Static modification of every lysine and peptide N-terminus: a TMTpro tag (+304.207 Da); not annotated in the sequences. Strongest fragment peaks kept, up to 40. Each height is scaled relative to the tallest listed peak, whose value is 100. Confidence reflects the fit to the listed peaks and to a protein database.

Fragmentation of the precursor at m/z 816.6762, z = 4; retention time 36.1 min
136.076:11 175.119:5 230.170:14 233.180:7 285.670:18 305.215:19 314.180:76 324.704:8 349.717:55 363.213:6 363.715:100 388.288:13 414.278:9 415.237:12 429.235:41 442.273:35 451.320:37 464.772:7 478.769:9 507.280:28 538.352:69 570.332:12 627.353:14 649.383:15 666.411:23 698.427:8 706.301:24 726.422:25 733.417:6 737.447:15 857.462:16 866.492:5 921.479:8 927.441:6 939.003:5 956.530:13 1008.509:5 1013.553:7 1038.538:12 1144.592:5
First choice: HQGVMVGMGQKDSYVGDEAQSK (0.99)
Elemental formula: C121[13C]21H230N32[15N]6O44S2
Calculated monoisotopic mass: 3262.6896 Da
Precursor mass error: -4.3 ppm
Explained intensity: 80%
Bonds covered: 15 of 21
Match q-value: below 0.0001
Assignments: 136.08 = imm Y, 285.67 = b2^2, 305.22 = intact tag, 314.18 = b3^2, 324.70 = y3-H2O^2, 363.72 = b4^2, 414.28 = a1, 429.24 = b5^2, 442.27 = b1, 451.32 = y1, 478.77 = b6^2, 507.28 = b7^2, 538.35 = y2, 570.33 = b2, 627.35 = b3, 649.38 = y3-NH3, 666.41 = y3, 698.43 = a4, 726.42 = b4, 733.42 = int GQKD, 737.45 = y4, 857.46 = b5, 866.49 = y5, 939.00 = b12^2, 956.53 = b6, 1013.55 = b7, 1038.54 = y7, 1144.59 = b8

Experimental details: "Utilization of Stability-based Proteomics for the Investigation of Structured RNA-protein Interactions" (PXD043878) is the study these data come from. The sample was obtained from Homo sapiens. The sample: strain: LNCaP; material: nuclear lysate. The protease used was trypsin. Acquisition details: instrument Orbitrap Exploris 480, fragmentation HCD.